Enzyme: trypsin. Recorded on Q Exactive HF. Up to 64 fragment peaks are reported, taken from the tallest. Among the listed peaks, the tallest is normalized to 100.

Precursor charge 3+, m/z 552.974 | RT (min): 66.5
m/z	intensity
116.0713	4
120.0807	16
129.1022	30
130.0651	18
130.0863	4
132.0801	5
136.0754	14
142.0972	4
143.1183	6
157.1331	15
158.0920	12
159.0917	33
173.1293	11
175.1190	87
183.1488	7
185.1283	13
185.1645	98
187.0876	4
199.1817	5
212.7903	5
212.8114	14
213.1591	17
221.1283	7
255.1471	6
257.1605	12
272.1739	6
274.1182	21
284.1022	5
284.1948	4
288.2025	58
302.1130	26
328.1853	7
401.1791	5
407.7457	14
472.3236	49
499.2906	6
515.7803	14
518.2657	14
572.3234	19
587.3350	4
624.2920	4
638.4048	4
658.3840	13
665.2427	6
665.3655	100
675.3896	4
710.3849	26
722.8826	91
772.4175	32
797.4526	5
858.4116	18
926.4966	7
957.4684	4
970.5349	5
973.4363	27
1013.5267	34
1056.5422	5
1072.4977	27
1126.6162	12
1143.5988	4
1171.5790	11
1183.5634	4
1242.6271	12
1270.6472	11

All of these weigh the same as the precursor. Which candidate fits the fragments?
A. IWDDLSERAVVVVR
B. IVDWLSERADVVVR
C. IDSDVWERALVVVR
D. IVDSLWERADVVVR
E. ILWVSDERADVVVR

B fits best.

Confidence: confident, 99%
Peak assignments: y1-NH3 = 158.0920; immonium W = 159.0917; y1 = 175.1190; a2 = 185.1645; b2 = 213.1591; y2-NH3 = 257.1605; DW-CO internal = 274.1182; DW internal = 302.1130; b3 = 328.1853; VDW internal = 401.1791; y7++ = 407.7457; y4 = 472.3236; y9++ = 515.7803; y10++ = 572.3234; y6 = 658.3840; y11++ = 665.3655; y12++ = 722.8826; y13++ = 772.4175; y7-NH3 = 797.4526; y8-NH3 = 926.4966; y9-NH3 = 1013.5267; y10-NH3 = 1126.6162